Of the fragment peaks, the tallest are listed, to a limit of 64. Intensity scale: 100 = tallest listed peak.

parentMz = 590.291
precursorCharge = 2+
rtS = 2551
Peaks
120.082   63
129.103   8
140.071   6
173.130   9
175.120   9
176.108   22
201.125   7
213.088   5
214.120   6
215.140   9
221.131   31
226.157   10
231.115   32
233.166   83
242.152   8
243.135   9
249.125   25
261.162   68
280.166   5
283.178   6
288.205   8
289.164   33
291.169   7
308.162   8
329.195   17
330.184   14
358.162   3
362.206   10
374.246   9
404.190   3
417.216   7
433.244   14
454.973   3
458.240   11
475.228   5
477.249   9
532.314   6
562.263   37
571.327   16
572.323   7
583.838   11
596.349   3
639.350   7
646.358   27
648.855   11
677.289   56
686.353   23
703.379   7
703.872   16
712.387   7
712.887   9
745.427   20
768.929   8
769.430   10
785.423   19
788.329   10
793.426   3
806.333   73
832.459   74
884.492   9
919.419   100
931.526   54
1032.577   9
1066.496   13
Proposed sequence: LFLEDSADNR
Est. probability: 99%
Other possibilities: none
Modified residues: none
Chemical formula: C50H78N14O19
Monoisotopic mass: 1178.5568 Da
Matched intensity: 48%
Backbone bonds with an ion: 9 of 9
Protein match: DNA excision repair protein ERCC-6-like (ERCC6L, Q2NKX8)
Order not fixed by the main ion series: none
Labelled peaks:
| m/z | ion |
|---|---|
| 175.120 | y1 |
| 289.164 | y2 |
| 404.190 | y3 |
| 475.228 | y4 |
| 562.263 | y5 |
| 677.289 | y6 |
| 806.333 | y7 |
| 919.419 | y8 |
| 1066.496 | y9 |
| 261.162 | b2 |
| 374.246 | b3 |
| 788.329 | y7-H2O |
| 233.166 | a2 |
| 215.140 | LE-CO internal |
| 243.135 | LE internal |
| 358.162 | LED internal |
| 120.082 | Imm-F |
Probable second peptide in the scan: FTVSVNVAAGSK (2+, m/z 590.33): b2 249.125, y3 291.169, y4 362.206, y5 433.244, y6 532.314, y7 646.358, y8 745.427, y9 832.459, y10 931.526, y11 1032.577

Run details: The sample under study is from Homo sapiens. Fragmentation technique: HCD.